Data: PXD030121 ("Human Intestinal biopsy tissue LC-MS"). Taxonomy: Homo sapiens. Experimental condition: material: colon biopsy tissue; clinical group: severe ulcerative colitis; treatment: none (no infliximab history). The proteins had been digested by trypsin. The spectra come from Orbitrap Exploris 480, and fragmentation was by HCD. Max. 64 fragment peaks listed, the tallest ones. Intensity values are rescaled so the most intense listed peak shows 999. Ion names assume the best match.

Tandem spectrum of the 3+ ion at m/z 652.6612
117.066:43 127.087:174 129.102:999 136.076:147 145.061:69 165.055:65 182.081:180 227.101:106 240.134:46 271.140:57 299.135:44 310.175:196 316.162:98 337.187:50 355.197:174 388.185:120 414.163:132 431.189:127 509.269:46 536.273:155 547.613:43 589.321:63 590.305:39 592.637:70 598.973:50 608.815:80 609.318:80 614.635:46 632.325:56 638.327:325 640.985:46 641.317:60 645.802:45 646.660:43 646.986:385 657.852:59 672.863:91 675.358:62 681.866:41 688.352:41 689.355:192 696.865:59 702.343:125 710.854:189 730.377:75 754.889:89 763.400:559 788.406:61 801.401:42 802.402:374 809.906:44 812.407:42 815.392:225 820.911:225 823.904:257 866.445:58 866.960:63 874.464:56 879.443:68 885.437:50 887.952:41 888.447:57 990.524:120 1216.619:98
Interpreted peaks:
182.081  y1 +Y
310.175  y2 +K
536.273  y4 +PE
874.464  y8
589.321  y10^2 +FR
657.852  y11^2 +H
763.400  y13^2 +PN
820.911  y14^2 +D
547.613  y14^3
145.061  b2 +SG
316.162  b3 +K(+43.01)
431.189  b4 +D
710.854  b13^2
823.904  b15^2 +PE
887.952  b16^2 +K
632.325  y5-17
689.355  y6-17
754.889  y13-17^2
299.135  b3-17
414.163  b4-17
645.802  b12-17^2
702.343  b13-17^2
815.392  b15-17^2
879.443  b16-17^2
117.066  a2
646.660  precursor-18^3
646.986  precursor-17^3
227.101  int PE
337.187  int PEK-18
355.197  int PEK
136.076  Imm-Y
888.447  b16^2 isotope
Leading candidate: SGK(+43.01)DPNHFRPAGLPEKY - likely / (+43.01)-SGKDPNHFRPAGLPEKY - long shot
Protein match: Serum amyloid A-1 protein (SAA1, P0DJI8); Precursor neutral mass: 1954.962 Da